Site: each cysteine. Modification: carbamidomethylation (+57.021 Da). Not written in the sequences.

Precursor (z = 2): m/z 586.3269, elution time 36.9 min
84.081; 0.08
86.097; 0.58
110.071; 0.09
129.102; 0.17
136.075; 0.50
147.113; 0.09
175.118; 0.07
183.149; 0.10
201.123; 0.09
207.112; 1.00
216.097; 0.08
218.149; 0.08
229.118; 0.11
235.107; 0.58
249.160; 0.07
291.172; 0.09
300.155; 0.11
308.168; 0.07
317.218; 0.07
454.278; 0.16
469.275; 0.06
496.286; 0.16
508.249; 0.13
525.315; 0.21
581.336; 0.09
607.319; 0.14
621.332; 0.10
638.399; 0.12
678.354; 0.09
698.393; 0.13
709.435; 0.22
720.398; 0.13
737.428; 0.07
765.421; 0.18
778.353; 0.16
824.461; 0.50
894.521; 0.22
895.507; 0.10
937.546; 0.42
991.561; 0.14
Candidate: AYLDALAHVAK 0.99
Mass error: -0.4 ppm; Share of listed intensity explained: 69%; Cleavages seen: 9 of 10; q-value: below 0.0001
Matched peaks: 84.081 immonium K-NH3, 86.097 immonium L/I, 110.071 immonium H, 129.102 y(1)-H2O, 136.075 immonium Y, 147.113 y(1), 201.123 y(2)-NH3, 207.112 a(2), 218.149 y(2), 229.118 internal LD, 235.107 b(2), 300.155 internal LDA, 317.218 y(3), 454.278 y(4), 469.275 y(9) 2+, 525.315 y(5), 638.399 y(6), 709.435 y(7), 824.461 y(8), 937.546 y(9)

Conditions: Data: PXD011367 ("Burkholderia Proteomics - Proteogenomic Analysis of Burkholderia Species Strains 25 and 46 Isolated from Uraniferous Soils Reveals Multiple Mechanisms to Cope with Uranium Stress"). The sample is from Burkholderia sp. H5.7(2011). The sample: strain: SRS-46; genome: SAMN08567954; material: cells; treatment: untreated (no uranium); dose: 0 µM uranium; time: 1 day; medium: 4 M medium with 0.04% yeast extract. Digestion: trypsin. Mass spectrometer used: Q Exactive.